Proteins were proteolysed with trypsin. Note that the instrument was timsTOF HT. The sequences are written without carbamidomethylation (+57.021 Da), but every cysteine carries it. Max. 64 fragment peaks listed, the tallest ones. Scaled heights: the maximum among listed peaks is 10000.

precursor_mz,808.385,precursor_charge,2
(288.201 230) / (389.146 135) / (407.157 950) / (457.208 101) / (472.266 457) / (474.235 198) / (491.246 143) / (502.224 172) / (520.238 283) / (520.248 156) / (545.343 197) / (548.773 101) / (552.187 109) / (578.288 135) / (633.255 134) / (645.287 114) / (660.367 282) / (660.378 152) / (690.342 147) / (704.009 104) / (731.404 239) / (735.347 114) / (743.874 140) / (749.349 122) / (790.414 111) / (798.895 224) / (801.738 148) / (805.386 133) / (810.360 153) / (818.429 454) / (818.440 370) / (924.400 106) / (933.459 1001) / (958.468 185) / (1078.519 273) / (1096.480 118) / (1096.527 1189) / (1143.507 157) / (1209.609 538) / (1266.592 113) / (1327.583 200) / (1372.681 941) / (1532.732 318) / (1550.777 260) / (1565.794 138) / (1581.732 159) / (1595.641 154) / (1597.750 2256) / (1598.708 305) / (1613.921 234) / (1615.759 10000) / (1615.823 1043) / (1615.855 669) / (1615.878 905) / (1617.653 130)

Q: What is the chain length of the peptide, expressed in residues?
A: Number of residues: 13.

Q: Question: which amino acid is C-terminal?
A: Lysine, K.

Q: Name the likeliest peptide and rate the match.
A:
- ENYIYDSAN[Deamidated]RLEK (95%)

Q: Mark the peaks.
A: {"precursor": 1615.759, "y9": 1096.527, "y8": 933.459, "b3": 407.157, "y11": 1372.681, "y10": 1209.609, "y7": 818.440, "b4": 520.238, "y5": 660.367, "y9-H2O": 1078.519, "y6": 731.404, "y4": 545.343, "b4-H2O": 502.224, "y12 2+": 743.874, "b3-H2O": 389.146, "y12-NH3 2+": 735.347, "y9 2+": 548.773}

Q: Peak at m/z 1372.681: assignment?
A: m/z 1372.681: y11, the last 11 residues (YIYDSANRLEK), charge 1+.

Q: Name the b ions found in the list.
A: b3 and b4.